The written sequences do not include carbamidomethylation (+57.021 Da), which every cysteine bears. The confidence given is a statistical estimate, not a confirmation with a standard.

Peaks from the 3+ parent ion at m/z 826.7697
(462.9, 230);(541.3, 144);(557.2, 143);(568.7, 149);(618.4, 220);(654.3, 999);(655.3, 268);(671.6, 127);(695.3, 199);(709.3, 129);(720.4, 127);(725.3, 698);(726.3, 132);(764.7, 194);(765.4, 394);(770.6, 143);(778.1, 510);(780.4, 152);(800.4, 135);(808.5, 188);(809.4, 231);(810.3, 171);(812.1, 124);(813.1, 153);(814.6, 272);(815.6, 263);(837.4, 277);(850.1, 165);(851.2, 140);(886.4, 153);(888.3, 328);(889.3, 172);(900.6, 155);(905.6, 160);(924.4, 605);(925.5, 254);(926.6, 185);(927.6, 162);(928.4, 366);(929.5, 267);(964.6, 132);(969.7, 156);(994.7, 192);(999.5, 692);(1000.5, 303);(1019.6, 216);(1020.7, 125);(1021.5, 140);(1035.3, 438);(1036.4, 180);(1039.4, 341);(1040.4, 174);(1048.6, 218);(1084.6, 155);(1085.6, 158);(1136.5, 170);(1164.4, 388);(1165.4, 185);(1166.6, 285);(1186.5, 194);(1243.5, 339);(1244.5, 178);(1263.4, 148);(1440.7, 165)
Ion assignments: y_7+ at 924.4 | y_7++ at 462.9 | y_8+ at 1039.4 | y_9+ at 1186.5 | y_10+ at 1243.5 | y_13++ at 800.4 | y_15++ at 905.6 | y_16++ at 969.7 | b_5+ at 541.3 | b_10+ at 1136.5 | b_10++ at 568.7 | b_11++ at 618.4 | b_13++ at 720.4 | b_14++ at 778.1 | b_17++ at 964.6 | b_20++ at 1166.6 | y_6-H2O+ at 809.4 | y_7+ 13C at 925.5 | y_8+ 13C at 1040.4 | y_10+ 13C at 1244.5
ID: VDNLVKPLQEVGFDPFEIQYK (prob. 99%)
Precursor error: +1.2 ppm; Backbone bonds with an ion: 10 of 20; Observed mass: 2477.287 Da

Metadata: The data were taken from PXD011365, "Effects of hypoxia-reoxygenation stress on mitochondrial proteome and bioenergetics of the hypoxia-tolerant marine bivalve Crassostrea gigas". The sample comes from Magallana gigas. Sample details: material: gill mitochondria; extract: phosphoprotein-enriched mitochondrial proteins. The enzyme used for digestion was trypsin. Fragment m/z values are accurate only to about 0.5.